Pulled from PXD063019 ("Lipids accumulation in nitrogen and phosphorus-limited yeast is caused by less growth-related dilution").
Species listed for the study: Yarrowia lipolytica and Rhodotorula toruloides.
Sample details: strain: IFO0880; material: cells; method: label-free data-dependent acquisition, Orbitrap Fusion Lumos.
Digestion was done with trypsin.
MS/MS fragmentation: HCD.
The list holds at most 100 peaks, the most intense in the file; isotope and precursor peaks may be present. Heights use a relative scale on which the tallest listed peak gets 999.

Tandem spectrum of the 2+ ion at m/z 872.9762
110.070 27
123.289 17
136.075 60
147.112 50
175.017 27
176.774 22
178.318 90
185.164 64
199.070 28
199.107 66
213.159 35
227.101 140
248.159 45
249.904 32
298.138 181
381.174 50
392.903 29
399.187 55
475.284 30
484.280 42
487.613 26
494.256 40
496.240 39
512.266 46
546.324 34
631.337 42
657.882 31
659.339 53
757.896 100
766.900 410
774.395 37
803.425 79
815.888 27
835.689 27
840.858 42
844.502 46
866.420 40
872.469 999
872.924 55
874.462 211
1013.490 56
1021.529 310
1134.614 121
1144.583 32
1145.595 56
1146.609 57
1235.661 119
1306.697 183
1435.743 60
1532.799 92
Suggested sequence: VLPEATLFAEQANLTK (firm)
Monoisotopic mass: 1743.9407 Da | Error: -1.6 ppm | Matched intensity: 49% | Bonds covered: 11 of 15 | Precursor neutral mass: 1743.938 Da | Order not fixed by the main ion series: V1-L2, F8-A9, E10-Q11, N13-L14
Ions assigned: y1 147.112, y2 248.159, y4 475.284, y5 546.324, y7 803.425, y9 1021.529, y10 1134.614, y11 1235.661, y12 1306.697, y13 1435.743, y14 1532.799, y14 2+ 766.900, b2 213.159, y14-H2O 2+ 757.896, a2 185.164, internal-PE-CO 199.107, internal-PE 227.101, internal-PEA 298.138, internal-PEAT 399.187, internal-PEATLF 659.339